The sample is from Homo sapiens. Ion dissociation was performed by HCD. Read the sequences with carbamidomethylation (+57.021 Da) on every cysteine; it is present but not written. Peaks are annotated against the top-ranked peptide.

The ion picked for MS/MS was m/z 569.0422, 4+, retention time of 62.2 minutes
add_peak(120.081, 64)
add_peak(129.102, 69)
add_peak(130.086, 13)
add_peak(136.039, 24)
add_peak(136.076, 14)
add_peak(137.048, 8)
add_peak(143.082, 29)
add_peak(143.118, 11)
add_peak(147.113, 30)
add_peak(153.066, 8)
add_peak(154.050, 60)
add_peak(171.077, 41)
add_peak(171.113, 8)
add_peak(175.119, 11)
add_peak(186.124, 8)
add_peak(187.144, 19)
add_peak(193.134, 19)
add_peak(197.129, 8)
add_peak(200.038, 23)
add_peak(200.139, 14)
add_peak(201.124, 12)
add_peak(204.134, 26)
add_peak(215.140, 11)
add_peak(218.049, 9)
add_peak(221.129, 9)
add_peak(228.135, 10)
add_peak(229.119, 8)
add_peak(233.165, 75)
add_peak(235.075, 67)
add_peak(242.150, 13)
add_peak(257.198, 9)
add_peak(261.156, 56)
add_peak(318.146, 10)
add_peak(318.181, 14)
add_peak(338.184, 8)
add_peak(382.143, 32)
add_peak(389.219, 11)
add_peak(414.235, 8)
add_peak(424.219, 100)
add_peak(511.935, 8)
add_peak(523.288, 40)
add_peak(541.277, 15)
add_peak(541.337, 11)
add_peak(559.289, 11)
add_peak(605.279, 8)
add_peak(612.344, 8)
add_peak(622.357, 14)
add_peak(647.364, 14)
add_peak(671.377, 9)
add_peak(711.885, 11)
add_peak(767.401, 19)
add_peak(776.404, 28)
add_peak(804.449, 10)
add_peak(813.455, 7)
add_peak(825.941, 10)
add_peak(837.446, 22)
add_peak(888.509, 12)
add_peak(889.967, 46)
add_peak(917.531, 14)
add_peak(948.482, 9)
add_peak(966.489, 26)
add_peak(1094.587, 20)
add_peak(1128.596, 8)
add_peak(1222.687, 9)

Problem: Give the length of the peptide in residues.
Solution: Residues: 22.

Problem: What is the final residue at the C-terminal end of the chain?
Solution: K, that is, lysine.

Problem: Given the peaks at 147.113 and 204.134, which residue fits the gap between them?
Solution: The spacing comes out at 57.021. That corresponds to glycine (G), residue mass 57.021.

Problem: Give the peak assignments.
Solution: 120.081 [immonium F] | 129.102 [y1-H2O+] | 130.086 [y1-NH3+] | 136.076 [immonium Y] | 143.118 [internal LG-CO] | 147.113 [y1+] | 171.077 [b2-CH4SO+] | 171.113 [internal LG] | 186.124 [y2-H2O+] | 200.139 [internal AK] | 201.124 [internal TV] | 204.134 [y2+] | 228.135 [internal GAV] | 229.119 [internal VE] | 235.075 [b2+] | 242.150 [internal LGA] | 257.198 [internal KK] | 261.156 [y3+] | 318.146 [b3-CH4SO+] | 318.181 [internal FLG] | 382.143 [b3+] | 389.219 [internal FLGA] | 424.219 [y4+] | 523.288 [y5+] | 559.289 [b6-CH4SO+] | 605.279 [b6-H2O+] | 622.357 [y6+] | 647.364 [y13++] | 711.885 [y14++] | 767.401 [y15-H2O++] | 776.404 [y15++] | 825.941 [y16++] | 837.446 [y9+] | 889.967 [y18++] | 948.482 [y10-H2O+] | 966.489 [y10+] | 1094.587 [y11+] | 1222.687 [y12+]

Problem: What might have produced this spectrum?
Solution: {"SM[+15.9949]FLGAVEEAKKEGGTVVYGGK": "99%"}

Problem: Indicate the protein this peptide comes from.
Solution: Alpha-aminoadipic semialdehyde dehydrogenase (ALDH7A1, P49419), residues 379 to 400.

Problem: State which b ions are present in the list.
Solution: b2 and b3.

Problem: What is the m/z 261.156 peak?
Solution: m/z 261.156 is assigned as y3+, that is, the last 3 residues (GGK), charge 1+.